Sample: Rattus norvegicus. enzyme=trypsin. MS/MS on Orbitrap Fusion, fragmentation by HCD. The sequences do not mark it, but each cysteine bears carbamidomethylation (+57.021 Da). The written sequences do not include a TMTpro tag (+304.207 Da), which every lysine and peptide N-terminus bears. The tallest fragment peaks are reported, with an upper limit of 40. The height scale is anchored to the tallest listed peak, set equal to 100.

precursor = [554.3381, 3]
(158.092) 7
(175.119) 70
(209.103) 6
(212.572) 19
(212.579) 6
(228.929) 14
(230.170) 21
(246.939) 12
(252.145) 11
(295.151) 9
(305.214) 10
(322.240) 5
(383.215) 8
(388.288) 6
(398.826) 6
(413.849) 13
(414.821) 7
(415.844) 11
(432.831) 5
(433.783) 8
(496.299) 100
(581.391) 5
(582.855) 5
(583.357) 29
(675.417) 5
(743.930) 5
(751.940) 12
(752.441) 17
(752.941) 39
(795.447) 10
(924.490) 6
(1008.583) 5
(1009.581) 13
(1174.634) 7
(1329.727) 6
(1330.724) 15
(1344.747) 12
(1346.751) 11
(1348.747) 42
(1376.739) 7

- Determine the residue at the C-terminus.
  Arginine, symbol R.

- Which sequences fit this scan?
    KELADIAHR, 99%

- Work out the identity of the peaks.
  496.299 is y4 | 175.119 is y1 | 583.357 is b5++ | 305.214 is cleaved tag | 795.447 is y7 | 295.151 is y2-NH3 | 383.215 is y3 | 433.783 is b2++ | 158.092 is y1-NH3 | 209.103 is internal-AH | 924.490 is y8 | 675.417 is b7++

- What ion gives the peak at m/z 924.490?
  m/z 924.490 represents y8, namely the last 8 residues (ELADIAHR), charge 1+.